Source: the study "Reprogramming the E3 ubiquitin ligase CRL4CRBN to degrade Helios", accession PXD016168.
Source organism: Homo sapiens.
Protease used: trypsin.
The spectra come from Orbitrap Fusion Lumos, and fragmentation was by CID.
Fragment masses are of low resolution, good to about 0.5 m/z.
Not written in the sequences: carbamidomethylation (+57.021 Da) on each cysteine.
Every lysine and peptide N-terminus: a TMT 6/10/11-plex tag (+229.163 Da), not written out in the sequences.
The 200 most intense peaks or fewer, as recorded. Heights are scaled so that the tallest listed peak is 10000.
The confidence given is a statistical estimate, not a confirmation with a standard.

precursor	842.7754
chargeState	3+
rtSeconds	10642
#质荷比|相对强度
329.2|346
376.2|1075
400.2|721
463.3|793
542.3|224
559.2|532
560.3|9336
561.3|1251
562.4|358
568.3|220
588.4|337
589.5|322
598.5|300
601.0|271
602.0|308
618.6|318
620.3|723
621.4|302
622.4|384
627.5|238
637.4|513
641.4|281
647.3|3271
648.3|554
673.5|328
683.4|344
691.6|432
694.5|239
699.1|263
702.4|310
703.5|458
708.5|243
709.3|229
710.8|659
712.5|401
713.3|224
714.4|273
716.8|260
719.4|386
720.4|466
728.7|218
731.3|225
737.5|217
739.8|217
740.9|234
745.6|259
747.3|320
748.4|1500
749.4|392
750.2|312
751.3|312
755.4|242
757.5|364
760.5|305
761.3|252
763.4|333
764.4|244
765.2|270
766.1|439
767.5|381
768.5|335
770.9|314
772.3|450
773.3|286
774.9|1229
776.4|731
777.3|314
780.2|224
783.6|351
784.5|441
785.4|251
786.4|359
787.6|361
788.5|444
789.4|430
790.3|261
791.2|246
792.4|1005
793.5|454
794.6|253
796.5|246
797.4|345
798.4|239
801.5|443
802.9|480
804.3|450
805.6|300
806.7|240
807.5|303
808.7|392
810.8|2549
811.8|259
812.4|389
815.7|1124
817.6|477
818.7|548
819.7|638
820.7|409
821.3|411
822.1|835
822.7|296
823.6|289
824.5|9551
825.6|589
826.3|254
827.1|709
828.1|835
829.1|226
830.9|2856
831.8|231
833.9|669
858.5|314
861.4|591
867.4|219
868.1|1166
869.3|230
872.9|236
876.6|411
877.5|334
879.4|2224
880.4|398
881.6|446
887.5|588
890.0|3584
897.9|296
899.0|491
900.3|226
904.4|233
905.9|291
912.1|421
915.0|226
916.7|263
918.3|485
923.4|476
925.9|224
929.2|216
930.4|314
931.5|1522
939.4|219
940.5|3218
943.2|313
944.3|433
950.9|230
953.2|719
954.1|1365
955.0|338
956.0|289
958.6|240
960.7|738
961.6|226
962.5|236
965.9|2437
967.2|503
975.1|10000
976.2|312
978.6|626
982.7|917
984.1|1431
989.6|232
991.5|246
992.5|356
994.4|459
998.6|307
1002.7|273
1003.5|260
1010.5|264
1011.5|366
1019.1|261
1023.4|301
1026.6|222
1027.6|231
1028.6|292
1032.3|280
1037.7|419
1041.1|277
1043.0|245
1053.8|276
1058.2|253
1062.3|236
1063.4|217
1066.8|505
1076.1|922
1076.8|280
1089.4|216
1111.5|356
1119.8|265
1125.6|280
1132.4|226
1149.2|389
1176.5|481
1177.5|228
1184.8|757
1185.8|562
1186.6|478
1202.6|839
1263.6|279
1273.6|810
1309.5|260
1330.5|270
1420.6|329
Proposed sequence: VAPADGFSDLAM[+15.9949]QVMTSPSK, high, 99%
Chemical formula: C104[13C]8H182N24[15N]2O35S2
Mass error: +5.2 ppm
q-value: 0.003
Order not shown by the fragments: P3-A4, G6-F7, S8-D9
Peak identities: 329.2 (b1); 376.2 (y1); 400.2 (b2); 463.3 (y2); 560.3 (y3); 561.3 (y3 isotope); 568.3 (b4); 647.3 (y4); 648.3 (y4 isotope); 683.4 (b5); 748.4 (y5); 749.4 (y5 isotope); 774.9 (b13^2+); 824.5 (b14^2+); 879.4 (y6); 880.4 (y6 isotope); 887.5 (b7); 890.0 (b15^2+); 931.5 (b16-H2O^2+); 940.5 (b16^2+); 975.1 (b17-H2O^2+); 978.6 (y7); 984.1 (b17^2+); 1076.1 (b19^2+); 1089.4 (b9); 1202.6 (b10); 1273.6 (b11); 1420.6 (b12)